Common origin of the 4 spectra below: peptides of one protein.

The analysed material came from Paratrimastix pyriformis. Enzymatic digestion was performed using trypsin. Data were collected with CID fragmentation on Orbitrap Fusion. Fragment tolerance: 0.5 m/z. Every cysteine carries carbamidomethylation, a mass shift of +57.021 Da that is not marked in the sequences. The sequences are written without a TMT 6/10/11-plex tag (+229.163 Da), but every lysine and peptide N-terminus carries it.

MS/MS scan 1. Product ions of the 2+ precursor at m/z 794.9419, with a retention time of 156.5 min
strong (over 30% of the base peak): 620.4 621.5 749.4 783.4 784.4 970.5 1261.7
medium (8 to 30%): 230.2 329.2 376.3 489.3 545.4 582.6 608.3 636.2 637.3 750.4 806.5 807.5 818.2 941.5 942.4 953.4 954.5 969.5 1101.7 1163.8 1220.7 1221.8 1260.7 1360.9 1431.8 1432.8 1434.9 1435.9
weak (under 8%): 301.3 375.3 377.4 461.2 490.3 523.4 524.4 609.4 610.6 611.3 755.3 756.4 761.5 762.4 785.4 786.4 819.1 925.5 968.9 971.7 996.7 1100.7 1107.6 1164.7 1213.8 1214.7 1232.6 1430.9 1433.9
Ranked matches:
#1 VCFFWPFK, almost certain
Fragment annotation:
m/z 301.3: a1
m/z 329.2: b1
m/z 376.3: y1
m/z 377.4: y1 isotope
m/z 461.2: a2
m/z 489.3: b2
m/z 490.3: b2 isotope
m/z 523.4: y2
m/z 608.3: a3
m/z 620.4: y3
m/z 621.5: y3 isotope
m/z 636.2: b3
m/z 755.3: a4
m/z 783.4: b4
m/z 806.5: y4
m/z 941.5: a5
m/z 953.4: y5
m/z 969.5: b5
m/z 1100.7: y6
m/z 1213.8: b7
m/z 1260.7: y7

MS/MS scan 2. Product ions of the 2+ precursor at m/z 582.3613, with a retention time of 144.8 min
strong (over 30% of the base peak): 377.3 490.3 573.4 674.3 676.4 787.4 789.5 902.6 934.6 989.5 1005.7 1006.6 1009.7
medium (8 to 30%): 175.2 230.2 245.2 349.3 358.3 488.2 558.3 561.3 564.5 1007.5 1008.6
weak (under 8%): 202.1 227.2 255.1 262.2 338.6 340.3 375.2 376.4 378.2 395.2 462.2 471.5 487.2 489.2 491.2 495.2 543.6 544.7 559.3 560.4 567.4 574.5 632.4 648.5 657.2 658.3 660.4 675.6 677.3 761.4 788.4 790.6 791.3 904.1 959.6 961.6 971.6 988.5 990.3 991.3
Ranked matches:
#1 FLWLLSR, almost certain
Fragment annotation:
m/z 175.2: y1
m/z 262.2: y2
m/z 349.3: a1
m/z 375.2: y3
m/z 377.3: b1
m/z 378.2: b1 isotope
m/z 462.2: a2
m/z 488.2: y4
m/z 489.2: y4 isotope
m/z 490.3: b2
m/z 491.2: b2 isotope
m/z 573.4: precursor-H2O²⁺
m/z 648.5: a3
m/z 657.2: y5-NH3
m/z 674.3: y5
m/z 676.4: b3
m/z 677.3: b3 isotope
m/z 787.4: y6
m/z 788.4: y6 isotope
m/z 789.5: b4
m/z 790.6: b4 isotope
m/z 902.6: b5
m/z 961.6: a6
m/z 971.6: b6-H2O
m/z 989.5: b6

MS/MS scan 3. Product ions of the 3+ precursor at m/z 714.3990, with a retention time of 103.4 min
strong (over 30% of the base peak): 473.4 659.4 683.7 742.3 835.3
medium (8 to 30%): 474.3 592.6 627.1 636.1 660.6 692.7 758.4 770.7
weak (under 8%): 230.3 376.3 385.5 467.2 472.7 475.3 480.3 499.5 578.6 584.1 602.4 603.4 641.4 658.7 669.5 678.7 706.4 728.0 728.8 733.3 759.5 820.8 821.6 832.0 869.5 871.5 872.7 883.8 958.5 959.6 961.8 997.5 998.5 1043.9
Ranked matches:
#1 LHPEYQWSLVGEPK, almost certain
Fragment annotation:
m/z 473.4: y2
m/z 474.3: y2 isotope
m/z 480.3: b2
m/z 499.5: b6²⁺
m/z 592.6: b7²⁺
m/z 602.4: y3
m/z 603.4: y3 isotope
m/z 627.1: b8-H2O²⁺
m/z 636.1: b8²⁺
m/z 659.4: y4
m/z 660.6: y4 isotope
m/z 692.7: b9²⁺
m/z 742.3: b10²⁺
m/z 758.4: y5
m/z 759.5: y5 isotope
m/z 770.7: b11²⁺
m/z 835.3: b12²⁺
m/z 871.5: y6
m/z 872.7: y6 isotope
m/z 958.5: y7
m/z 959.6: y7 isotope

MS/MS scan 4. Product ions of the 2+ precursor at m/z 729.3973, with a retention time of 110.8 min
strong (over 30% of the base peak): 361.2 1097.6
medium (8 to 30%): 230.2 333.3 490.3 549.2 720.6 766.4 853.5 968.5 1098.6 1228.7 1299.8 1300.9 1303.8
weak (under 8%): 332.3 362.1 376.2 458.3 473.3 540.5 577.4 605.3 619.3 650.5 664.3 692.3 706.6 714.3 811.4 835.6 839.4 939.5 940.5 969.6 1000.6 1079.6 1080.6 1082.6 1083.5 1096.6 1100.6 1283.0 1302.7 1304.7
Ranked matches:
#1 MPFSFENK, almost certain
Fragment annotation:
m/z 333.3: a1
m/z 361.2: b1
m/z 362.1: b1 isotope
m/z 376.2: y1
m/z 458.3: b2
m/z 473.3: y2-NH3
m/z 490.3: y2
m/z 540.5: y7-H2O²⁺
m/z 549.2: y7²⁺
m/z 605.3: b3
m/z 619.3: y3
m/z 692.3: b4
m/z 720.6: precursor-H2O²⁺
m/z 766.4: y4
m/z 839.4: b5
m/z 853.5: y5
m/z 940.5: a6
m/z 968.5: b6
m/z 969.6: b6 isotope
m/z 1000.6: y6
m/z 1079.6: y7-H2O
m/z 1080.6: y7-NH3
m/z 1082.6: b7
m/z 1083.5: b7 isotope
m/z 1097.6: y7
m/z 1098.6: y7 isotope

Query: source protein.
Membrane protein (PAPYR_5999, A0ABQ8ULF5).

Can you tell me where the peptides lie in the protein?
MPFSFENK (138-145), VCFFWPFK (195-202), LHPEYQWSLVGEPK (210-223), FLWLLSR (226-232).

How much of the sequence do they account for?
Of the 269 residues in the protein, the peptides cover 37, or 14%.